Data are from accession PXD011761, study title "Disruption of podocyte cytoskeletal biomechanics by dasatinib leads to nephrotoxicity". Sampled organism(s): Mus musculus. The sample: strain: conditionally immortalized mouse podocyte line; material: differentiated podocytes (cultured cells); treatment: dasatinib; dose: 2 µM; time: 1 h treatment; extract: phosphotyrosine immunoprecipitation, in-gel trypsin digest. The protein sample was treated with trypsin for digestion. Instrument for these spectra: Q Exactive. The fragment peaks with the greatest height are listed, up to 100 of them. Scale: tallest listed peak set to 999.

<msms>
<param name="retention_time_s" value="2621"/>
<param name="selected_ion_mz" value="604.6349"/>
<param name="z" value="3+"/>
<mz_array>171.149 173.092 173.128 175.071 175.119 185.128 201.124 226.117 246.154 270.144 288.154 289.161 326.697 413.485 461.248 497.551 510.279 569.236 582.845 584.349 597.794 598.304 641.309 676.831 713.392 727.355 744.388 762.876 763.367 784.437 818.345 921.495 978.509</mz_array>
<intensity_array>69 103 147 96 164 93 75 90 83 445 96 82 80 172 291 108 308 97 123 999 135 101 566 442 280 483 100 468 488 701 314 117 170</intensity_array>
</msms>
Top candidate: SSLATASSEGHAEPVVNR, probability 99%
Precursor mass error: +1.1 ppm; Intensity explained: 74%; Backbone bonds with an ion: 13 of 17; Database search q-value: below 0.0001; Protein: Transmembrane protein 237 (Tmem237, Q3V0J1); Taxon: Mus musculus; Neutral mass: 1810.883 Da; Order not shown by the fragments: S8-E9, P14-V16
Peaks accounted for:
| m/z | ion |
|---|---|
| 175.119 | y_1 +R |
| 289.161 | y_2 +N |
| 584.349 | y_5 +PVV |
| 713.392 | y_6 +E |
| 784.437 | y_7 +A |
| 921.495 | y_8 +H |
| 461.248 | y_8(2+) |
| 978.509 | y_9 +G |
| 597.794 | y_11(2+) +SE |
| 641.309 | y_12(2+) +S |
| 676.831 | y_13(2+) +A |
| 727.355 | y_14(2+) +T |
| 762.876 | y_15(2+) +A |
| 175.071 | b_2 +SS |
| 288.154 | b_3 +L |
| 270.144 | b_3-H2O |
| 173.092 | internal AT |
| 173.128 | internal SL-CO |
| 185.128 | internal LA |
| 201.124 | internal SL |